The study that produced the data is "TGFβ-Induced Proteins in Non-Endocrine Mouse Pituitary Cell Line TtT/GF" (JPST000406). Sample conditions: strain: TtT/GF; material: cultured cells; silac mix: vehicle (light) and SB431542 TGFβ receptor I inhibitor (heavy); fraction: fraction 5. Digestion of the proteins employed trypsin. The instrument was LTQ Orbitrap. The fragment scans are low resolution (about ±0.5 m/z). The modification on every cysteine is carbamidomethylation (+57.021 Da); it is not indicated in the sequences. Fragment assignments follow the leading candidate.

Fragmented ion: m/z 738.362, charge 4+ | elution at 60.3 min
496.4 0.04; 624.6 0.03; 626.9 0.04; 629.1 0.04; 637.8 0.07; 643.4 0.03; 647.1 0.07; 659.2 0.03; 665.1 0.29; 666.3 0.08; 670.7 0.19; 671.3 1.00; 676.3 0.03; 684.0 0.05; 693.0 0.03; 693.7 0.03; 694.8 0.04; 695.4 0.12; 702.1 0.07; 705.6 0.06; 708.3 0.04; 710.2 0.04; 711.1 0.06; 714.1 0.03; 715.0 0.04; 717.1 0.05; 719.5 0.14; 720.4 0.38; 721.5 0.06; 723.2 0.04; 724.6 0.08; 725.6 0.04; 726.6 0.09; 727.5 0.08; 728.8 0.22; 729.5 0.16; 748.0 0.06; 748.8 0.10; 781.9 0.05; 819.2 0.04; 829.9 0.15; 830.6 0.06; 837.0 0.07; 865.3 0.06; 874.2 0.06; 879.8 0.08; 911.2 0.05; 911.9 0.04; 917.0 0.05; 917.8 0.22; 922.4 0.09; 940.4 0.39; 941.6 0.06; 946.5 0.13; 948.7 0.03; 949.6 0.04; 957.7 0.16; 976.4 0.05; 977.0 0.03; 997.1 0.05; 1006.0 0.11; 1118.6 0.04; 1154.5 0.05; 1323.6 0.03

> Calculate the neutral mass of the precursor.
First m/z − 1.00728, then × 4: 2949.419 Da.

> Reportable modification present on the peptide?
Yes, it bears a heavy SILAC label on K18 and a heavy SILAC label on R27.

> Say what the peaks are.
643.4 (y5), 1118.6 (y9), 720.4 (y12^2 +SVK[Label:13C(6)]), 748.8 (y13^2 +G), 829.9 (y14^2 +Y), 957.7 (y17^2 +PSA), 1006.0 (y18^2 +P), 671.3 (y18^3), 879.8 (y24^3), 917.8 (y25^3 +L), 946.5 (y26^3 +S), 940.4 (b9), 728.8 (b14^2), 917.0 (b18^2), 1154.5 (b22^2), 665.1 (y18-18^3), 922.4 (b9-18), 719.5 (b14-18^2), 941.6 (b9 iso1)

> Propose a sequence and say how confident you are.
LSLEGDHSTPPSAYGSVK[Label:13C(6)]PYTNFDAER[Label:13C(6)] [99%]

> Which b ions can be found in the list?
b9, b14, b18 and b22.

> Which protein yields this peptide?
Annexin A2 (Anxa2, P07356), residues 11 to 37.

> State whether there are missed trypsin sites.
Count: 0.